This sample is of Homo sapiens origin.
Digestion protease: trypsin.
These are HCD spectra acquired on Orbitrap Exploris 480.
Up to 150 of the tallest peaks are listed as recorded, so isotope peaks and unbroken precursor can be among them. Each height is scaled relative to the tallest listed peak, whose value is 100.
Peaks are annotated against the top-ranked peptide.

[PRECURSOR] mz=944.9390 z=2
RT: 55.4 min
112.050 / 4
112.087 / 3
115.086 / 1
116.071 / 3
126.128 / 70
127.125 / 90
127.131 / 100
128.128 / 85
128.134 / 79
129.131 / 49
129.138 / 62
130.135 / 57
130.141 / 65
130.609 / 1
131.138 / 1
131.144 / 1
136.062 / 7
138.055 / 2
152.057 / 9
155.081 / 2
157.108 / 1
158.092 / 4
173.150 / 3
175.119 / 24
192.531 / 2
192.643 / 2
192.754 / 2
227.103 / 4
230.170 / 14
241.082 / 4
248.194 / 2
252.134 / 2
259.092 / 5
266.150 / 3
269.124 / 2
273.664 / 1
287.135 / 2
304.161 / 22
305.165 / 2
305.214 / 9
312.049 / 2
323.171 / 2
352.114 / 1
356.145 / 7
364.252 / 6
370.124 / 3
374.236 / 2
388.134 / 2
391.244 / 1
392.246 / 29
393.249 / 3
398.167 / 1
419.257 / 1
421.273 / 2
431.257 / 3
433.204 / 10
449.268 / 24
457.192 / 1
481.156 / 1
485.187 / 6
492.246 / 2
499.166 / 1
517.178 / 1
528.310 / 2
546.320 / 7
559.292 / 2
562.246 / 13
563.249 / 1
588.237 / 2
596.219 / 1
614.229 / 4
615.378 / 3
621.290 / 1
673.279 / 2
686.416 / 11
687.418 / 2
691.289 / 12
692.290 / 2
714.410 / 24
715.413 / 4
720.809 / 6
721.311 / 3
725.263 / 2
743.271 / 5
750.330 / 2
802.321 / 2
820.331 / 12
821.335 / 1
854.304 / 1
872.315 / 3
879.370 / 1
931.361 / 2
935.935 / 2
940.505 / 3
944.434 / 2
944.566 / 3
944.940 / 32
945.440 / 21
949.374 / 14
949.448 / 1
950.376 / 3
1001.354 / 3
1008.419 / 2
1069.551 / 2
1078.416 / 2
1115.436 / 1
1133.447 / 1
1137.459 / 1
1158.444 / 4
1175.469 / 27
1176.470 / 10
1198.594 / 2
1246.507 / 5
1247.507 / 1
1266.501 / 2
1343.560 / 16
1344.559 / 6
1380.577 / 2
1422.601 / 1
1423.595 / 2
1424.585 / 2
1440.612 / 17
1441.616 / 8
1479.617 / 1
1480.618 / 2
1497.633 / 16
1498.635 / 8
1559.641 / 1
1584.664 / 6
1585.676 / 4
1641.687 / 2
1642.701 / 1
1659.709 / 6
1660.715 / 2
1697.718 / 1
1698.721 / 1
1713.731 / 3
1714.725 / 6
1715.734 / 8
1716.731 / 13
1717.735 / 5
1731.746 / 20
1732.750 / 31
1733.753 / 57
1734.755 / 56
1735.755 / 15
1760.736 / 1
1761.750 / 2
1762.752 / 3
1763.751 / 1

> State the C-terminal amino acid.
Arginine (R)

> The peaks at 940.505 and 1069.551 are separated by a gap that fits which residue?
The observed gap, 129.046, agrees with the residue mass of glutamate (E), 129.043.

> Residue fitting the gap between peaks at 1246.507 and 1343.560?
The peaks are 97.053 apart, matching proline (P) with residue mass 97.053.

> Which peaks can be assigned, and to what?
175.119 is y1 +R, 304.161 is y2 +E, 433.204 is y3 +E, 562.246 is y4 +E, 691.289 is y5 +E, 820.331 is y6 +E, 949.374 is y7 +E, 1078.416 is y8 +E, 1175.469 is y9 +P, 588.237 is y9(2+), 1246.507 is y10 +A, 1343.560 is y11 +P, 1440.612 is y12 +P, 720.809 is y12(2+), 1497.633 is y13 +G, 392.246 is b1 +(tmtpro)-S, 449.268 is b2 +G, 546.320 is b3 +P, 714.410 is b5 +PA, 940.505 is b7 +PE, 1069.551 is b8 +E, 1198.594 is b9 +E, 157.108 is y1-18, 158.092 is y1-17, 287.135 is y2-17, 673.279 is y5-18, 802.321 is y6-18, 931.361 is y7-18, 1158.444 is y9-17, 1422.601 is y12-18, 1423.595 is y12-17, 1479.617 is y13-18, 1480.618 is y13-17, 431.257 is b2-18, 528.310 is b3-18, 364.252 is a1, 421.273 is a2, 686.416 is a5, 935.935 is precursor-18(2+), 944.940 is precursor(2+), 155.081 is internal GP, 227.103 is internal PE, 241.082 is internal EE-18, 252.134 is internal GPP, 259.092 is internal EE, 266.150 is internal PPA, 323.171 is internal GPPA, 356.145 is internal PEE, 370.124 is internal EEE-18, 388.134 is internal EEE, 485.187 is internal PEEE, 492.246 is internal PPAPE, 517.178 is internal EEEE, 614.229 is internal PEEEE, 621.290 is internal PPAPEE, 743.271 is internal PEEEEE, 112.087 is imm R-17, 305.214 is whole tag, 126.128 is tag reporter, 127.125 is tag reporter, 127.131 is tag reporter, 128.128 is tag reporter, 128.134 is tag reporter, 129.131 is tag reporter, 129.138 is tag reporter, 130.135 is tag reporter, 130.141 is tag reporter, 131.138 is tag reporter, 131.144 is tag reporter, 305.165 is y2 isotope, 393.249 is b1 isotope, 563.249 is y4 isotope, 687.418 is a5 isotope, 692.290 is y5 isotope, 715.413 is b5 isotope, 721.311 is y12(2+) isotope, 821.335 is y6 isotope, 945.440 is precursor(2+) isotope, 950.376 is y7 isotope, 1176.470 is y9 isotope, 1247.507 is y10 isotope, 1344.559 is y11 isotope, 1441.616 is y12 isotope, 1498.635 is y13 isotope

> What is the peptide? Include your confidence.
(tmtpro)-SGPPAPEEEEEEER
Probability correct: 99%

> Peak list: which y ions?
y1, y2, y3, y4, y5, y6, y7, y8, y9, y10, y11, y12 and y13.

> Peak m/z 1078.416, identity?
The identity of the m/z 1078.416 peak is y8: the last 8 residues (EEEEEEER), charge 1+.

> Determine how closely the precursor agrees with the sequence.
Taking 944.9402 as the calculated m/z, the error equals -1.3 ppm.

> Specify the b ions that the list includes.
b1, b2, b3, b5, b7, b8 and b9.